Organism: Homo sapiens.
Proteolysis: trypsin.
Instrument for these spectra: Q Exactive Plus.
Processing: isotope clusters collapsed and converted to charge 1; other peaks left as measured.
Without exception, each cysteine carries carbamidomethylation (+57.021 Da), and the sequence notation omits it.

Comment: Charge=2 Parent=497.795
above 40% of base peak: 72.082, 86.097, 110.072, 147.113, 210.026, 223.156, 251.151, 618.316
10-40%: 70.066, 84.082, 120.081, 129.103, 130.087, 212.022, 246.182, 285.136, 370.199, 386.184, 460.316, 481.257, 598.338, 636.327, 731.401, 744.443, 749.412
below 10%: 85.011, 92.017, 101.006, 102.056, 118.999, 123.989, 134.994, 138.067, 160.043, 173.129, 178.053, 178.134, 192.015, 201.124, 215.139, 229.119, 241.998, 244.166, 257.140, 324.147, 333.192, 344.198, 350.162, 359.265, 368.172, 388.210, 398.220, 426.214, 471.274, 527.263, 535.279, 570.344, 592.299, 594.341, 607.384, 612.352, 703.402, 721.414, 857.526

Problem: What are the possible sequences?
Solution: HLHFTLVK
Confidence in the match: very high

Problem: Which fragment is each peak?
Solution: imm(V) = 72.082, imm(K-NH3) = 84.082, imm(L/I) = 86.097, imm(H) = 110.072, imm(F) = 120.081, y_1-H2O = 129.103, y_1-NH3 = 130.087, y_1 = 147.113, int TL = 215.139, a_2 = 223.156, y_2 = 246.182, b_2 = 251.151, int HF-CO = 257.140, int HF = 285.136, y_3 = 359.265, int HFT-H2O = 368.172, b_3-H2O = 370.199, int HFT = 386.184, b_3 = 388.210, int LHF = 398.220, y_4 = 460.316, b_4 = 535.279, y_5 = 607.384, b_5-H2O = 618.316, b_5 = 636.327, a_6 = 721.414, b_6-H2O = 731.401, y_6 = 744.443, b_6 = 749.412, y_7 = 857.526

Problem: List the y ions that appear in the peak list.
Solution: y1, y2, y3, y4, y5, y6 and y7.

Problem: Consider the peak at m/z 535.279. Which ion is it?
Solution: m/z 535.279 is b_4: the first 4 residues (HLHF), charge 1+.

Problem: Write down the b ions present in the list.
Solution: b2, b3, b4, b5 and b6.

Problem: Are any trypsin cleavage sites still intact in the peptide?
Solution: The peptide contains none.